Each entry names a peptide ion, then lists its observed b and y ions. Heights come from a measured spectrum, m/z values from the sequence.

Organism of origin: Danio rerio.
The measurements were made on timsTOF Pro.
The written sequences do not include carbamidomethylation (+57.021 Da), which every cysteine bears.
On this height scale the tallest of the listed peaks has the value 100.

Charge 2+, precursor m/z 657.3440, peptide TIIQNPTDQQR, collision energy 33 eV
(215.139,14) b2
(303.178,5) y2
(328.223,13) b3
(431.236,6) y3
(456.282,37) b4
(546.263,27) y4
(570.325,9) b5
(647.311,5) y5
(744.363,100) y6
(858.406,20) y7
(883.452,6) b8
(986.465,13) y8
(1099.549,17) y9

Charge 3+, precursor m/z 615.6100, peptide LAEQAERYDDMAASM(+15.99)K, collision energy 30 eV
(294.148,68) y2
(442.230,64) b4
(452.217,52) y4
(523.254,32) y5
(596.267,56) b10++
(602.260,97) y10++
(654.295,45) y6
(666.782,73) y11++
(702.300,100) y12++
(766.329,79) y13++
(769.322,56) y7
(798.410,35) b7
(830.851,94) y14++
(866.369,82) y15++
(884.349,62) y8
(1191.528,14) b10

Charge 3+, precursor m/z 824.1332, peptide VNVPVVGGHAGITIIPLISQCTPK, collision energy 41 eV
(214.119,14) b2
(313.187,22) b3
(410.240,32) b4
(505.244,20) y4
(522.281,70) y9++
(550.814,34) b12++
(578.823,32) y10++
(601.338,100) b13++
(608.377,18) b6
(633.302,35) y5
(635.365,41) y11++
(665.398,11) b7
(720.334,14) y6
(806.461,31) y15++
(833.419,7) y7
(874.990,24) y16++
(930.516,6) b10
(932.011,25) y18++
(946.503,6) y8
(981.546,15) y19++
(987.537,7) b11
(1031.080,27) y20++
(1043.555,32) y9
(1079.606,13) y21++
(1156.639,6) y10
(1186.162,34) y23++

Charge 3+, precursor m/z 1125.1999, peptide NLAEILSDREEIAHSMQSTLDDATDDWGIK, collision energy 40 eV
(317.218,67) y3
(428.214,74) b4
(503.298,64) y4
(618.325,74) y5
(839.923,93) b15++
(856.441,24) b8
(905.436,21) y8
(905.444,100) b16++
(960.426,26) y17++
(995.944,21) y18++
(1177.568,79) b21++
(1270.627,48) b11
(1436.151,95) b26++

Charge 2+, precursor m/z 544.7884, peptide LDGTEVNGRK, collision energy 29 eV
(229.118,49) b2
(286.140,37) b3
(387.187,100) b4
(474.278,23) y4
(573.347,41) y5
(702.389,28) y6
(803.437,40) y7
(860.458,12) y8
(975.485,23) y9

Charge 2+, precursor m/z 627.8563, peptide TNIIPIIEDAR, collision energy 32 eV
(216.098,7) b2
(246.156,9) y2
(329.182,12) b3
(361.183,4) y3
(442.266,5) b4
(490.226,3) y4
(539.319,4) b5
(603.310,10) y5
(652.403,2) b6
(716.394,7) y6
(813.446,100) y7
(926.531,7) y8
(1039.615,5) y9

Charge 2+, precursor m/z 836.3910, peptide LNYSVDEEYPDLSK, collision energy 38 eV
(228.134,100) b2
(234.145,38) y2
(347.229,8) y3
(391.198,75) b3
(462.256,23) y4
(478.230,46) b4
(559.309,47) y5
(577.298,29) b5
(692.325,17) b6
(722.372,16) y6
(821.368,3) b7
(851.415,14) y7
(950.410,6) b8
(980.457,9) y8
(1095.484,25) y9
(1113.474,9) b9
(1194.552,13) y10
(1281.584,60) y11
(1444.648,7) y12

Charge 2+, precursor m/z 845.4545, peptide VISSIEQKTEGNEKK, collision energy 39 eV
(213.160,61) b2
(275.208,22) y2
(300.192,18) b3
(387.224,42) b4
(404.250,33) y3
(500.308,45) b5
(518.293,11) y4
(575.315,100) y5
(629.350,22) b6
(704.357,22) y6
(757.409,11) b7
(805.405,25) y7
(885.504,27) b8
(933.500,24) y8
(986.552,31) b9
(1061.559,13) y9
(1115.594,33) b10
(1190.601,55) y10
(1303.685,30) y11

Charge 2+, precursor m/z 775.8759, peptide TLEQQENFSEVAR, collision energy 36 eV
(215.139,47) b2
(246.156,69) y2
(344.182,58) b3
(345.224,16) y3
(472.240,100) b4
(474.267,63) y4
(561.299,32) y5
(600.299,87) b5
(708.367,15) y6
(729.341,15) b6
(822.410,45) y7
(843.384,35) b7
(951.453,40) y8
(990.453,18) b8
(1079.512,15) y9
(1207.570,19) y10

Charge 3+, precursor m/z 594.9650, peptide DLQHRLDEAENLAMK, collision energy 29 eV
(278.153,28) y2
(325.672,72) b5++
(349.190,22) y3
(357.177,33) b3
(382.214,32) b6++
(439.728,53) b7++
(462.274,27) y4
(494.236,19) b4
(504.249,5) b8++
(539.767,40) b9++
(567.279,17) y10++
(576.317,30) y5
(604.289,52) b10++
(645.330,17) y11++
(650.337,51) b5
(661.310,100) b11++
(705.360,5) y6
(713.859,42) y12++
(717.852,24) b12++
(753.371,24) b13++
(776.397,17) y7
(777.888,16) y13++
(834.430,14) y14++
(878.448,14) b7
(905.440,42) y8
(1007.490,18) b8
(1020.467,18) y9
(1133.551,5) y10
(1207.570,5) b10
(1321.613,17) b11